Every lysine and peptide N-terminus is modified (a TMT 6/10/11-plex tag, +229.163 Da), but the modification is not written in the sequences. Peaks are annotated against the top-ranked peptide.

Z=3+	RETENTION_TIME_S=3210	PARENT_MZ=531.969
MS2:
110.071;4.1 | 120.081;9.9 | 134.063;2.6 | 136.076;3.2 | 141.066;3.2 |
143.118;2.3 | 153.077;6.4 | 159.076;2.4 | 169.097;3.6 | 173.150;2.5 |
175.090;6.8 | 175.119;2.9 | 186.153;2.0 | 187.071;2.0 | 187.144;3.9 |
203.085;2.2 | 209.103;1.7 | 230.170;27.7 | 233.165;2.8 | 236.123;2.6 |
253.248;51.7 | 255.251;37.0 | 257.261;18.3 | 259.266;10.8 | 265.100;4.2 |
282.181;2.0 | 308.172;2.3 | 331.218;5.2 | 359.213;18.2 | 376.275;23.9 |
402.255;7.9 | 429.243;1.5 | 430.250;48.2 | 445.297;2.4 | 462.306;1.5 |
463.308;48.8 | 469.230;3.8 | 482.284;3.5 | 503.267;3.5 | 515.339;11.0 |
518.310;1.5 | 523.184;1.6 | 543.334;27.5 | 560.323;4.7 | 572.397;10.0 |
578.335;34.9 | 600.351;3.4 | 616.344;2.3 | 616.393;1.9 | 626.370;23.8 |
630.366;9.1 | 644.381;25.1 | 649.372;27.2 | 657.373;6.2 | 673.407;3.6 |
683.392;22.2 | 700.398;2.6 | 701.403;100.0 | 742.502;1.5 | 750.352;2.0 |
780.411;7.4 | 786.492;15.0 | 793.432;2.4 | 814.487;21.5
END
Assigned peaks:
mz,ion
376.275,y1 +K
463.308,y2 +S
578.335,y3 +D
649.372,y4 +A
780.411,y5 +M
359.213,b1 +E
430.250,b2 +A
543.334,b3 +I
644.381,b4 +T
701.403,b5 +G
814.487,b6 +I
445.297,y2-H2O
560.323,y3-H2O
626.370,b4-H2O
683.392,b5-H2O
331.218,a1
402.255,a2
515.339,a3
673.407,a5
786.492,a6
141.066,internal-TG-H2O
159.076,internal-TG
175.090,internal-MA-CO
187.071,internal-AD
203.085,internal-MA
230.170,whole tag
Rank 1: EAITGIMADSK (0.99)
Modifications: only the fixed ones | Formula: C63[13C]8H122N14[15N]2O22S | Calculated monoisotopic mass: 1592.8849 Da | Matched intensity: 69% | Backbone bonds with an ion: 10 of 10 | Protein: Ribosomal protein (KIW84_057210, A0A9D5AKQ6) | Location: 78-88 | Protein's organism: Pisum sativum | Neutral mass: 1592.885 Da

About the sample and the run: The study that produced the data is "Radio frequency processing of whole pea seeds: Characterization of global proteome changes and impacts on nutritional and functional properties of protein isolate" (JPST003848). Origin (species): Lathyrus oleraceus subsp. oleraceus. Sample details: material: seed protein isolate. Proteolysis was carried out with trypsin. Instrument for these spectra: Q Exactive.